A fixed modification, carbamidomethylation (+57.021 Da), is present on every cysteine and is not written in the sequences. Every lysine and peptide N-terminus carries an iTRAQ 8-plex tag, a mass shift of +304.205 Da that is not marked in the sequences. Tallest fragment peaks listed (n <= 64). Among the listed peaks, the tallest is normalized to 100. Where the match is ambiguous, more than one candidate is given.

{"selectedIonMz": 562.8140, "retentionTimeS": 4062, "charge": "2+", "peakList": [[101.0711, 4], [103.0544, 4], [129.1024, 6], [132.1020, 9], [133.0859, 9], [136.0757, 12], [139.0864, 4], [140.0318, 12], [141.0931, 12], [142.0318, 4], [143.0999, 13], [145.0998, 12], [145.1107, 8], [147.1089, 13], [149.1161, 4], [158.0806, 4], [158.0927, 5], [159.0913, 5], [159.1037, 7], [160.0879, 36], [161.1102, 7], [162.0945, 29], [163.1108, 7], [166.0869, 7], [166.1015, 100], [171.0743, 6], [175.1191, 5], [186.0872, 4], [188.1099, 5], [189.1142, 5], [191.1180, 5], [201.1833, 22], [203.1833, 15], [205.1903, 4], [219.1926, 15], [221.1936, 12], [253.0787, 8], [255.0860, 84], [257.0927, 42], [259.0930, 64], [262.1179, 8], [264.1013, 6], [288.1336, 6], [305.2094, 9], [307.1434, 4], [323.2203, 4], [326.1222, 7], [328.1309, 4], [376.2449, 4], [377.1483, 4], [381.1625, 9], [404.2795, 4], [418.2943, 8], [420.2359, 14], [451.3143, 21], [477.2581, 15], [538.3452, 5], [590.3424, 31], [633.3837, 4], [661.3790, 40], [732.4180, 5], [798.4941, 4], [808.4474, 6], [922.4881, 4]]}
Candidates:
#1 DGLAFNAL	0.75
#2 DGLAFNAI	0.10
Mass alone cannot separate the I and L versions.
Marked peaks under the best match:
- 132.1020: y1
- 305.2094: intact tag
- 420.2359: b1
- 477.2581: b2
- 590.3424: b3
- 633.3837: a4
- 661.3790: b4
- 808.4474: b5
- 922.4881: b6

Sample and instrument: The material is from Homo sapiens. Experimental condition: material: uterosacral ligament connective tissue. The protease used was trypsin. MS instrument: Q Exactive.